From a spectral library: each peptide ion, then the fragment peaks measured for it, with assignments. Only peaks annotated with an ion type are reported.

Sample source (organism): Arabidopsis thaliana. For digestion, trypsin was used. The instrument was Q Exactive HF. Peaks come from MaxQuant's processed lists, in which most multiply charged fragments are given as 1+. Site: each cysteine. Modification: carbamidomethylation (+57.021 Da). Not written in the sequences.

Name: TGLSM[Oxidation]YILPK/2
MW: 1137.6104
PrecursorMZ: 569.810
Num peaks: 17
84.0814 7 imm(K-NH3)
86.0969 100 imm(L/I)
129.1023 14 y1-H2O
130.0862 5 y1-NH3
131.0811 4 a2
136.0756 11 imm(Y)
147.1127 16 y1
159.0761 17 b2
226.1544 5 y2-H2O
244.1653 38 y2
254.1496 4 b3-H2O
272.1594 7 b3
357.2498 11 y3
511.2180 5 int. LSM[Oxidation]Y
633.3928 4 y5
803.4650 10 y7-CH4SO
867.4637 17 y7
How sure: near certain, 99%

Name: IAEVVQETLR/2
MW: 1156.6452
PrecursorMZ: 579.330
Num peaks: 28
86.0969 100 imm(L/I)
101.0712 5 imm(Q)
102.0554 8 imm(E)
157.1335 51 a2
173.0923 5 int. AE-CO
175.1190 15 y1
185.1284 79 b2
187.1438 8 int. TL-CO
201.0875 13 int. AE
201.1230 27 int. EV-CO
211.1074 4 int. EV-H2O
215.1389 5 int. TL
228.1341 5 int. VQ
229.1175 12 int. EV
286.1763 3 a3
288.2021 4 y2
300.1557 13 int. AEV
385.2456 10 a4
389.2501 11 y3
399.2222 5 int. AEVV
413.2373 16 b4
518.2938 25 y4
629.3229 5 y5-NH3
646.3522 58 y5
745.4205 98 y6
844.4877 50 y7
973.5305 69 y8
1044.5652 43 y9
How sure: near certain, 99%

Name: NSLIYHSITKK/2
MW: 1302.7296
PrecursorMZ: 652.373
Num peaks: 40
110.0718 2 imm(H)
129.1024 14 y1-H2O
130.0862 5 y1-NH3
136.0760 2 imm(Y)
147.1128 11 y1
174.0872 8 a2
184.0722 2 b2-H2O
201.1242 2 int. SL
202.0823 18 b2
230.1503 4 int. TK
275.2066 4 y2
287.1716 7 a3
297.1554 10 b3-H2O
298.1416 2 b3-NH3
301.1303 2 int. YH
315.1662 36 b3
338.1834 1 int. HSI
376.2552 6 y3
428.2510 7 b4
438.7498 4 y7 2+
489.3394 3 y4
501.2495 2 int. IYHS
576.3718 10 y5
586.3445 2 y10-H2O 2+
643.3719 10 prec-H2O 2+
643.8624 14 prec-NH3 2+
713.4305 17 y6
728.3732 3 b6
797.3981 2 b7-H2O
815.4104 2 b7
876.4938 37 y7
910.4811 2 b8-H2O
928.4933 2 b8
989.5770 31 y8
1011.5309 2 b9-H2O
1029.5330 3 b9
1102.6617 18 y9
1157.6326 4 b10
1189.6974 11 y10
1303.7397 100 prec
How sure: near certain, 99%

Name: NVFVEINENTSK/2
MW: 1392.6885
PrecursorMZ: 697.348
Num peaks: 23
120.0809 31 imm(F)
129.1024 13 y1-H2O
130.0865 4 y1-NH3
147.1127 6 y1
186.1235 100 a2
214.1184 54 b2
219.1490 20 int. VF-CO
234.1450 3 y2
244.0925 3 int. NE
247.1440 12 int. VF
335.1914 4 y3
361.1864 40 b3
376.1855 7 int. FVE
449.2349 9 y4
460.2542 3 b4
578.2789 4 y5
589.2969 3 b5
692.3210 20 y6
805.4048 21 y7
916.4368 9 y8-H2O
934.4466 52 y8
1033.5146 38 y9
1180.5825 57 y10
How sure: very likely, 90%